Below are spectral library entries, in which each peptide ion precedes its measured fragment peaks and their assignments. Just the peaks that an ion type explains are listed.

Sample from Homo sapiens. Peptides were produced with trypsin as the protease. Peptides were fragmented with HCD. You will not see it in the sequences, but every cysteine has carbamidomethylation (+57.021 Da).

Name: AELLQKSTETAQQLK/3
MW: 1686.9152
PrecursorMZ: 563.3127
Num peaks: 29
129.103 546 y1-18
130.086 128 y1-17
147.113 190 y1
173.092 999 a2
199.181 247 internal LL-28
200.103 37 internal AQ
201.087 979 b2
227.176 117 internal LL
242.150 195 internal LQ
257.124 31 internal QQ
257.161 41 internal QK
260.197 106 y2
314.172 300 b3
355.235 72 internal LLQ
370.245 86 y3-18
371.229 98 y3-17
388.257 96 y3
429.211 32 internal TAQQ
498.306 70 y4-18
499.290 106 y4-17
516.315 43 y4
587.350 176 y5
622.339 35 y11-18^2
688.400 295 y6
817.440 103 y7
918.489 93 y8
987.520 39 y9-18
1005.520 214 y9
1133.623 88 y10
Certainty: firm